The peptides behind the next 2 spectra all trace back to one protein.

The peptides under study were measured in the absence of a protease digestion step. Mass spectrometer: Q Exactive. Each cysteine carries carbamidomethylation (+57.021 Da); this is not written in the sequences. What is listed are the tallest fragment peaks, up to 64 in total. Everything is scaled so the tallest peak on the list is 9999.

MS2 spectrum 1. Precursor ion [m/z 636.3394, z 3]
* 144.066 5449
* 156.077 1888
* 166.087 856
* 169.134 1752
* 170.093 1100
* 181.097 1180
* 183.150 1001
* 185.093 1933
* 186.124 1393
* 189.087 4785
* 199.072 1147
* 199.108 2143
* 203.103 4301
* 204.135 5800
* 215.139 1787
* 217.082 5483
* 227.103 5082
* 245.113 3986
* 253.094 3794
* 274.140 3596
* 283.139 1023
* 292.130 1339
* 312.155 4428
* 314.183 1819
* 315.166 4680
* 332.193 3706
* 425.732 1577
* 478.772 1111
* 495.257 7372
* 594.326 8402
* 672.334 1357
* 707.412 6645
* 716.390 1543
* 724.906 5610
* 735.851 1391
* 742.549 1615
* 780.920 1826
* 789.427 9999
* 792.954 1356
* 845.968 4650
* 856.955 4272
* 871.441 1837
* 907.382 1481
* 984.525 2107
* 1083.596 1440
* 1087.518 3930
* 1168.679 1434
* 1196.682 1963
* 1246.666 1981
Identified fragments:
204.135  y2 +GK
332.193  y3 +Q
495.257  y4 +Y
594.326  y5 +V
707.412  y6 +L
724.906  y13^2
789.427  y14^2 +E
845.968  y15^2 +I
217.082  b2 +DT
1087.518  b10
186.124  y2-H2O
314.183  y3-H2O
315.166  y3-NH3
716.390  y13-NH3^2
780.920  y14-NH3^2
199.072  b2-H2O
312.155  b3-H2O
189.087  a2
215.139  internal-TI
292.130  internal-YQ
Rank 1: DTIEFRGPNGLLVYQGK (confidence 99%)

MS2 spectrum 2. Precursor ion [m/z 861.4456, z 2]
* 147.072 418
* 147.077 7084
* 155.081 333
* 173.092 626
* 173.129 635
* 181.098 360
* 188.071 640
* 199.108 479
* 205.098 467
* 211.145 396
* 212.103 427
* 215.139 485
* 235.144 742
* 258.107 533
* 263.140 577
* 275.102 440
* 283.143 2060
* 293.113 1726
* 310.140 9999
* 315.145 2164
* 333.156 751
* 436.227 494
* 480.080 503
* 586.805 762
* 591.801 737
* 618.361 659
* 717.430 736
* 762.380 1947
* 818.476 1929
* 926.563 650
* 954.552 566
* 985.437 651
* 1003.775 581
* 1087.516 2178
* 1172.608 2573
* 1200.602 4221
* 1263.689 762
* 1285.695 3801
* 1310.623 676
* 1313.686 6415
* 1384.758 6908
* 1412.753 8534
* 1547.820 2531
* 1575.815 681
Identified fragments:
147.077  y1 +Q
310.140  y2 +Y
1263.689  y11
762.380  b6
1087.516  b10
1200.602  b11 +L
1313.686  b12 +L
1412.753  b13 +V
1575.815  b14 +Y
293.113  y2-NH3
591.801  b11-H2O^2
1172.608  a11
1285.695  a12
1384.758  a13
1547.820  a14
155.081  internal-GP
212.103  internal-PN
215.139  internal-TI
235.144  internal-VY-CO
263.140  internal-VY
Rank 1: DTIEFRGPNGLLVYQ (confidence 99%)

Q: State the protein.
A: NADH-cytochrome b5 reductase 3 (Cyb5r3, Q9DCN2, Mus musculus).

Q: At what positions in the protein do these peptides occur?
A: DTIEFRGPNGLLVYQ (138-152), DTIEFRGPNGLLVYQGK (138-154).

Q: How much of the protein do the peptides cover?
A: 6% coverage, from 17 of 301 residues.